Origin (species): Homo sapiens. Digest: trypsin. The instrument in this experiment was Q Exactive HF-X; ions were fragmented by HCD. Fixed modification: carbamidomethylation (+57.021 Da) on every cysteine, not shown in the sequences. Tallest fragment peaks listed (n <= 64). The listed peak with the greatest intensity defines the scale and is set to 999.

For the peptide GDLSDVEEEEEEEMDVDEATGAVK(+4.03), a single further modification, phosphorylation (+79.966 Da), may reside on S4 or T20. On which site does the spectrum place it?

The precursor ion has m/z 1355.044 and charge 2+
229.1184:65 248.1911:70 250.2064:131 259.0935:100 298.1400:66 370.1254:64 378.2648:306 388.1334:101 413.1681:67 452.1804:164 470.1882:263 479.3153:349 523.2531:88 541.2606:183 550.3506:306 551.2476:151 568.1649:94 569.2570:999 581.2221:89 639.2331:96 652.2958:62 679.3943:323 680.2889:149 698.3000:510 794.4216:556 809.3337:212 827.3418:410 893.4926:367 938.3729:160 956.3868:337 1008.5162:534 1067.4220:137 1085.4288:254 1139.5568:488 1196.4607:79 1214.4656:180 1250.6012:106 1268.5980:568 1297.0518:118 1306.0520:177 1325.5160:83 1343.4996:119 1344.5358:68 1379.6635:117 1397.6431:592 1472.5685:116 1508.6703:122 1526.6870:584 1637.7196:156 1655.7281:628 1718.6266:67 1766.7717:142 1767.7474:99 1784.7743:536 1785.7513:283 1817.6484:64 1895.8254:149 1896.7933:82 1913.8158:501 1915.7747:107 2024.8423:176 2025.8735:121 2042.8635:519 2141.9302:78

y13 at 1397.6431, y14 at 1526.6870 and y15 at 1655.7281 can be explained by S4 but not by T20. S4 bears the modification, and the peptide is GDLS(+79.97)DVEEEEEEEMDVDEATGAVK(+4.03).

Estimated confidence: secure, 99%
Identified fragments:
229.12 internal DL
250.21 y2
259.09 internal EE
370.13 internal EEE-H2O
378.26 y4
388.13 internal EEE
470.19 b5-H3PO4
479.32 y5
550.35 y6
568.16 b5
569.26 b6-H3PO4
679.39 y7
698.30 b7-H3PO4
794.42 y8
827.34 b8-H3PO4
893.49 y9
956.39 b9-H3PO4
1008.52 y10
1085.43 b10-H3PO4
1139.56 y11
1214.47 b11-H3PO4
1250.60 y12-H2O
1268.60 y12
1306.05 parent-H3PO4(2+)
1397.64 y13
1472.57 b13-H3PO4
1508.67 y14-H2O
1526.69 y14
1637.72 y15-H2O
1655.73 y15
1718.63 b15-H3PO4
1766.77 y16-H2O
1767.75 y16-NH3
1784.77 y16
1896.79 y17-NH3
1913.82 y17
2024.84 y18-H2O
2042.86 y18
2141.93 y19